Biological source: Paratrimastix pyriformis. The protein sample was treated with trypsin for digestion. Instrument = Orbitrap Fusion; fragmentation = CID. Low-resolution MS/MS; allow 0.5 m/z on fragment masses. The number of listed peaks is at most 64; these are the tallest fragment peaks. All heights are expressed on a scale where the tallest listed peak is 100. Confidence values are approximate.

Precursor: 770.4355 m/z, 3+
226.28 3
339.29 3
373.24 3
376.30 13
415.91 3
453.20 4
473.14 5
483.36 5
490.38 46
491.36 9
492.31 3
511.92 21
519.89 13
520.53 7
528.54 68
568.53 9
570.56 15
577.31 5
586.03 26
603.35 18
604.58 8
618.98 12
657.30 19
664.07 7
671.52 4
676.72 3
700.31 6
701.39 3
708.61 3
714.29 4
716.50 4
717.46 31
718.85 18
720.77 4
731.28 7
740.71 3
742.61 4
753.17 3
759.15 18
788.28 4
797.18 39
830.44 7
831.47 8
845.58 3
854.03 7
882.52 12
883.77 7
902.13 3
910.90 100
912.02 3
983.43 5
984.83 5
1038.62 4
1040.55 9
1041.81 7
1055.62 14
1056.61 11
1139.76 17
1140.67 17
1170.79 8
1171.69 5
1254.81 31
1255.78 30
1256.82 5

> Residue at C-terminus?
Lysine, i.e. K.

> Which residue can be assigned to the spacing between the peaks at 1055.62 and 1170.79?
The observed gap, 115.17, agrees with the residue mass of aspartate (D), 115.03.

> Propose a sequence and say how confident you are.
(+229.16)-LGAFTYTGVDPQLNLNK(+229.16)
Estimated probability: 0.99
Other candidates: nothing close

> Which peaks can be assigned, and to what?
910.90 -> b15++ | 528.54 -> y7++ | 490.38 -> y2 | 797.18 -> b13++ | 717.46 -> y4 | 1254.81 -> b10 | 1255.78 -> b10 isotope | 586.03 -> y8++ | 511.92 -> b8-H2O++ | 603.35 -> y3 | 1139.76 -> b9 | 570.56 -> b9++ | 1055.62 -> y7 | 376.30 -> y1 | 882.52 -> b6 | 618.98 -> b10-H2O++ | 1056.61 -> y7 isotope | 1040.55 -> b8 | 491.36 -> y2 isotope | 1170.79 -> y8 | 830.44 -> y5 | 664.07 -> y10++ | 854.03 -> b14++ | 983.43 -> b7 | 1171.69 -> y8 isotope | 1038.62 -> y7-NH3 | 415.91 -> y5++